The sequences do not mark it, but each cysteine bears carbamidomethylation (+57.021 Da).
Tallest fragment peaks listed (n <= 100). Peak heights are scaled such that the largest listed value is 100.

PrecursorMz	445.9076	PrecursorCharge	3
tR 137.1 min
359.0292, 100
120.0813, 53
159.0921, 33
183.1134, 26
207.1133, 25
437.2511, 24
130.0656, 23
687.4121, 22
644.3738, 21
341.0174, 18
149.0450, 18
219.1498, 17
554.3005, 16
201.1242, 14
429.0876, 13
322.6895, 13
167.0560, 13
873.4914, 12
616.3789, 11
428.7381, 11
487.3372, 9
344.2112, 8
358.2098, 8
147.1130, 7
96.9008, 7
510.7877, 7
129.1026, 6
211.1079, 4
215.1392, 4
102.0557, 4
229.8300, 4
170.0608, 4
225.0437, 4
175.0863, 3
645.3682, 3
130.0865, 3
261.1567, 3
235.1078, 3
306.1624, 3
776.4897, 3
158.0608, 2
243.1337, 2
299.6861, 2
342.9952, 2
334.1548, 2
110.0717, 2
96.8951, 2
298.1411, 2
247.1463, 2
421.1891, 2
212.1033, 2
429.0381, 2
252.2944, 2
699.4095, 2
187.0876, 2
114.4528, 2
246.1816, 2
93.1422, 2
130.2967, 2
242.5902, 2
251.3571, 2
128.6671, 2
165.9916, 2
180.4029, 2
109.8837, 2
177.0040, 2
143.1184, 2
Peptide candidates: {"EVSFWAELRAK": 0.99}
PTMs: none; Elemental formula: C62H94N16O17; Monoisotopic mass: 1334.6983 Da; Precursor error: +2.0 ppm; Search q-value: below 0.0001; Protein match: Carboxylesterase 1D (Ces1d, Q8VCT4); Taxon: Mus musculus; Residues whose order the peaks leave open: E1-V2, L8-A10
Fragment annotation: 102.06 is a1, 120.08 is F immonium, 129.10 is y1-H2O, 130.09 is y1-NH3, 147.11 is y1, 159.09 is W immonium, 201.12 is a2, 211.11 is b2-H2O, 298.14 is b3-H2O, 299.69 is y5-H2O²⁺, 344.21 is y6²⁺, 421.19 is int SFW, 428.74 is y7-NH3²⁺, 437.25 is y7²⁺, 487.34 is y4, 510.79 is y8²⁺, 554.30 is y9²⁺, 616.38 is y5, 687.41 is y6, 873.49 is y7

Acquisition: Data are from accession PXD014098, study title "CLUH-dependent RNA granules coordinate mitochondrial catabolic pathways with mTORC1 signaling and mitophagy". The sample was taken from Mus musculus. Conditions of this sample: material: primary hepatocytes; genotype: liver-specific Cluh knockout. Peptides were generated by digestion with trypsin. Setup: Q Exactive, HCD.